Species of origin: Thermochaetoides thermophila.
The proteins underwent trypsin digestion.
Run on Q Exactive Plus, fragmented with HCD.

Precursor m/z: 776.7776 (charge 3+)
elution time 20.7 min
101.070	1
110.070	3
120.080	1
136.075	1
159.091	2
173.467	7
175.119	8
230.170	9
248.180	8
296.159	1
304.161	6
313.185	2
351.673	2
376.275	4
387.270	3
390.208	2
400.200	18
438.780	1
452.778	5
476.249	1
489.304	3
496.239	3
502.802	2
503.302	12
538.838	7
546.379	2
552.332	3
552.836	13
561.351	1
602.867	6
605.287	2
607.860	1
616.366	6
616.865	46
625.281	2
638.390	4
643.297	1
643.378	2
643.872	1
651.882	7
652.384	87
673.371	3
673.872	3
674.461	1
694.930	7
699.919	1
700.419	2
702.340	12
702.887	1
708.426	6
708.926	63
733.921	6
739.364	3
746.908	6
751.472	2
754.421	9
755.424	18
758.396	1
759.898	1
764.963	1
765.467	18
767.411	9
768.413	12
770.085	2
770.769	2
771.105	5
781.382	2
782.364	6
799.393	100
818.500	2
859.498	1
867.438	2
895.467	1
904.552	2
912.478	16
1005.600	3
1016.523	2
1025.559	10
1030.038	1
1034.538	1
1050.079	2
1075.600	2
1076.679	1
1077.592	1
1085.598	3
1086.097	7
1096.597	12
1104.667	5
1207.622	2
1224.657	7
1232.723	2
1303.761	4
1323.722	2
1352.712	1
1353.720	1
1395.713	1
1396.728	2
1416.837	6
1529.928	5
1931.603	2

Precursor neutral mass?
2327.311 Da = 3 × (m/z − 1.00728).

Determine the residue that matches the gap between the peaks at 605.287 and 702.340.
The gap is 97.053, which matches proline (P), residue mass 97.053.

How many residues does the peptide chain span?
It has 17 residues.

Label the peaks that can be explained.
175.119 -> y1 +R, 304.161 -> y2 +E, 605.287 -> y5 +TAE, 702.340 -> y6 +P, 351.673 -> y6(2+), 799.393 -> y7 +P, 400.200 -> y7(2+), 912.478 -> y8 +I, 1025.559 -> y9 +L, 1096.597 -> y10 +A, 1224.657 -> y11 +Q, 1323.722 -> y12 +V, 674.461 -> b2 +(+229.16)-SK(+229.16), 904.552 -> b4 +TE, 452.778 -> b4(2+), 1005.600 -> b5 +T, 503.302 -> b5(2+), 1104.667 -> b6 +V, 552.836 -> b6(2+), 1232.723 -> b7 +Q, 616.865 -> b7(2+), 1303.761 -> b8 +A, 652.384 -> b8(2+), 1416.837 -> b9 +L, 708.926 -> b9(2+), 1529.928 -> b10 +I, 765.467 -> b10(2+), 781.382 -> y7-H2O, 782.364 -> y7-NH3, 1207.622 -> y11-NH3, 768.413 -> y14-H2O(2+), 607.860 -> b7-H2O(2+), 643.378 -> b8-H2O(2+), 643.872 -> b8-NH3(2+), 699.919 -> b9-H2O(2+), 700.419 -> b9-NH3(2+), 770.769 -> p-H2O(3+), 771.105 -> p-NH3(3+), 296.159 -> PPT internal, 313.185 -> QAL internal, 496.239 -> PPTAE internal, 625.281 -> PPTAEE internal, 101.070 -> Imm-Q, 230.170 -> whole tag

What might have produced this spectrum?
(+229.16)-SK(+229.16)TETVQALIPPTAEER
Probability correct: 99%

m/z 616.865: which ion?
The peak at m/z 616.865 comes from b7(2+), that is, the first 7 residues (SKTETVQ), charge 2+.

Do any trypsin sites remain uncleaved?
Yes, 1; the enzyme did not cut after K2.

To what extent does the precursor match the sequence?
The calculated m/z equals 776.7773; accordingly, the error equals +0.3 ppm.

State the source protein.
PWI domain-containing protein (CTHT_0035420, G0S6S4, Chaetomium thermophilum), residues 128 to 144.